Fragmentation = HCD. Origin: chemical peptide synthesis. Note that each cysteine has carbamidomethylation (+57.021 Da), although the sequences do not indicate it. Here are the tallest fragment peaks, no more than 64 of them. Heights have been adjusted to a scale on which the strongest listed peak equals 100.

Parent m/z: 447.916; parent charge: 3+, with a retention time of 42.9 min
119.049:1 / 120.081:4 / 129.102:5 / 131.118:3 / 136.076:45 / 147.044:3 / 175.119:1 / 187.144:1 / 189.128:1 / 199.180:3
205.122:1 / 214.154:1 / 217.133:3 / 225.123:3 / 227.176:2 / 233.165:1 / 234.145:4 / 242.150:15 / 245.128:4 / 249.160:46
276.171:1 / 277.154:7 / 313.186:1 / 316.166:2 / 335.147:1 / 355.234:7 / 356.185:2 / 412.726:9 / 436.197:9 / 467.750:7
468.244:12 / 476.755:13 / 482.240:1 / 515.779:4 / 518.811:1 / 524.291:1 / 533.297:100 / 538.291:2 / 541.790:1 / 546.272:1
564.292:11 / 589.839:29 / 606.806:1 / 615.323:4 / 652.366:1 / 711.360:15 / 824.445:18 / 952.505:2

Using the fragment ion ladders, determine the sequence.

Since the precursor at m/z 447.916 has charge 3+, its neutral mass is 1340.726 Da.

y ladder, starting at 19.018 for water plus a proton, read from the C-terminus:
y1 175.119: +156.101 = R
y2 335.147: +160.028 = C(+57.02)
y3 436.197: +101.050 = T
y4 564.292: +128.095 = K
y5 711.360: +147.068 = F
y6 824.445: +113.085 = L/I
y7 952.505: +128.060 = Q
Delta (MH+ - last y): 389.23 = a gap that this step does not resolve

Result: <389.23>QLFKTCR, incomplete where a mass is shown. Read L as L or I.

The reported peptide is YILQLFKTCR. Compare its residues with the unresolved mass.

The gap of 389.23 is YIL, calculated 389.231.
Its calculated mass is 1340.727 Da, and the precursor gives 1340.726.

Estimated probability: 99%
Fragment ions:
533.297,y8++
249.160,a2
136.076,Imm-Y
589.839,y9++
824.445,y6
242.150,int LQ
711.360,y5
476.755,y7++
468.244,y7-NH3++
564.292,y4
412.726,y6++
436.197,y3
355.234,int ILQ
277.154,b2
467.750,y7-H2O++
120.081,Imm-F
199.180,int IL-CO
952.505,y7
356.185,y5++
227.176,int IL
175.119,y1
214.154,int LQ-CO
335.147,y2
524.291,y8-H2O++
276.171,int FK